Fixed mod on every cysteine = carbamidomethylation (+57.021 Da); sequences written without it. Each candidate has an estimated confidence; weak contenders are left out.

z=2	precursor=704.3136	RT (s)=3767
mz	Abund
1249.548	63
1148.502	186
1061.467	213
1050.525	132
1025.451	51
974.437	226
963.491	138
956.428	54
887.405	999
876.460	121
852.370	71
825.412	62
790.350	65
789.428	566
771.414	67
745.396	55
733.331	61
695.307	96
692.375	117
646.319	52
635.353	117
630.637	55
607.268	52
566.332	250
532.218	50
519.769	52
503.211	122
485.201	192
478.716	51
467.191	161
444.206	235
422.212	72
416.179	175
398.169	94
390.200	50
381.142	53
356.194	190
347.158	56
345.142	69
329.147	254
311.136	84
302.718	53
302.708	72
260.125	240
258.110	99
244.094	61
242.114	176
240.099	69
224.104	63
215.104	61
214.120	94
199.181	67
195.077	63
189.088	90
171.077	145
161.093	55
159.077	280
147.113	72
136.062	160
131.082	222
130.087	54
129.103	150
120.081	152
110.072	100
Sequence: SATSSSPGS[Phospho]PLHSL - tentative, 50% / SATSSSPGS[Phospho]PIHSL - tentative, 50%
The sequence fits with Ile and with Leu.
Interpreted peaks (best match): 356.194 y3 +HSL; 566.332 y5 +PL; 733.331 y6 +S[Phospho]; 790.350 y7 +G; 887.405 y8 +P; 444.206 y8++; 974.437 y9 +S; 1061.467 y10 +S; 1148.502 y11 +S; 1249.548 y12 +T; 159.077 b2 +SA; 260.125 b3 +T; 347.158 b4 +S; 635.353 y6-H3PO4; 692.375 y7-H3PO4; 789.428 y8-H3PO4; 876.460 y9-H3PO4; 956.428 y9-H2O; 478.716 y9-H2O++; 963.491 y10-H3PO4; 1050.525 y11-H3PO4; 242.114 b3-H2O; 329.147 b4-H2O; 416.179 b5-H2O; 503.211 b6-H2O; 131.082 a2; 695.307 prec-H2O++; 161.093 int(TS-CO); 171.077 int(TS-H2O); 189.088 int(TS); 532.218 int(PGS[Phospho]PL); 110.072 imm. H

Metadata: Organism: Homo sapiens. Sample conditions: material: brain tissue, perirhinal cortex; clinical group: Alzheimer's disease (Braak stage III-IV); extract: Fe(III)-IMAC phosphopeptide enrichment. Digestion was done with trypsin. Fragmentation: HCD; instrument: Q Exactive HF.